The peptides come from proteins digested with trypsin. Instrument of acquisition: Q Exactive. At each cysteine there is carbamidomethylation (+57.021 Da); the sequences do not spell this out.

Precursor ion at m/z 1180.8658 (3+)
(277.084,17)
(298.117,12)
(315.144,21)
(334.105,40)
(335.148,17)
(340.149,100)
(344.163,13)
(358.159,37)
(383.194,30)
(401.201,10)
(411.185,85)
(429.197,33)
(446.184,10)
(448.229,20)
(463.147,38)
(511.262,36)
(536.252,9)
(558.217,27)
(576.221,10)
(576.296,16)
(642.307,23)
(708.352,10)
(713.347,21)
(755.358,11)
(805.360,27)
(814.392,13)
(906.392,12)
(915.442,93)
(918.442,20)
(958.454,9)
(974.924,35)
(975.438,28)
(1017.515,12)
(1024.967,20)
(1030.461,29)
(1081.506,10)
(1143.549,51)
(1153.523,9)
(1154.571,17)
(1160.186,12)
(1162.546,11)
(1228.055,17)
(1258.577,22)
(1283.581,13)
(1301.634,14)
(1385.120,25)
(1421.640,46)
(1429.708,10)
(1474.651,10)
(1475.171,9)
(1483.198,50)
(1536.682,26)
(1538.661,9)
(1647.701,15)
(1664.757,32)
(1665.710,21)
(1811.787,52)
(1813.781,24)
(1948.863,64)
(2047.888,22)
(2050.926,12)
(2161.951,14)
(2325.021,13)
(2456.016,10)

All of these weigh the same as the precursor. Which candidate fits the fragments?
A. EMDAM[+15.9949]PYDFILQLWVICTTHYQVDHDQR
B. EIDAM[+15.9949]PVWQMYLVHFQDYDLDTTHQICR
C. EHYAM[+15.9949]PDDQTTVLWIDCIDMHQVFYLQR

The answer is B.

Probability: 99%
Marked peaks:
mz,ion
335.148,y2
448.229,y3
576.296,y4
713.347,y5
814.392,y6
915.442,y7
1030.461,y8
1143.549,y9
1258.577,y10
1421.640,y11
1536.682,y12
1811.787,y14
906.392,y14++
1948.863,y15
974.924,y15++
2047.888,y16
1162.546,y18++
1228.055,y19++
1385.120,y21++
1483.198,y23++
358.159,b3
429.197,b4
576.221,b5
1647.701,y13-NH3
1153.523,y18-H2O++
1283.581,y20-NH3++
340.149,b3-H2O
411.185,b4-H2O
558.217,b5-H2O
708.352,b7-CH4SO
1474.651,b24-NH3++
1538.661,b25-NH3++
401.201,a4
315.144,internal WQ
334.105,internal DAM[+15.9949]
344.163,internal M[+15.9949]PV
446.184,internal WQM
511.262,internal PVWQ
536.252,internal QMYL
642.307,internal PVWQM
805.360,internal PVWQMY